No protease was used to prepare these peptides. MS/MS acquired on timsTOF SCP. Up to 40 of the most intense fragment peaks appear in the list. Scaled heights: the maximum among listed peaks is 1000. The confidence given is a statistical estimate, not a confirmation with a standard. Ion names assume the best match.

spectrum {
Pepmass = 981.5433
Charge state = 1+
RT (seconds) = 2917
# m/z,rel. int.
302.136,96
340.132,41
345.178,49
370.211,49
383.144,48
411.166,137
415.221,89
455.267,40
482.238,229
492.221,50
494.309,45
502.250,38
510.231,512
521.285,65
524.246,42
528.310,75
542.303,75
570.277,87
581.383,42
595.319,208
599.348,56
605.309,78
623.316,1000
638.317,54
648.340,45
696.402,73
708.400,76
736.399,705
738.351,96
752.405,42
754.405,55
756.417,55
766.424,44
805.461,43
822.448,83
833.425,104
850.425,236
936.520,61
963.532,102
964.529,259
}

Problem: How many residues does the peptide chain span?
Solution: 9 residues.

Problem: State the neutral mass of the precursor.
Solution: 980.536 Da, the result of (m/z minus 1.00728) times 1.

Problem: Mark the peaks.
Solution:
SDV internal	302.14
b4	411.17
SDVL internal	415.22
a5	482.24
b5-H2O	492.22
b5	510.23
a6	595.32
b6-H2O	605.31
b6	623.32
a7	708.40
b7	736.40
y7-NH3	756.42
precursor-H2O	963.53

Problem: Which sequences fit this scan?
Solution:
#1 HASDVLLNL	99%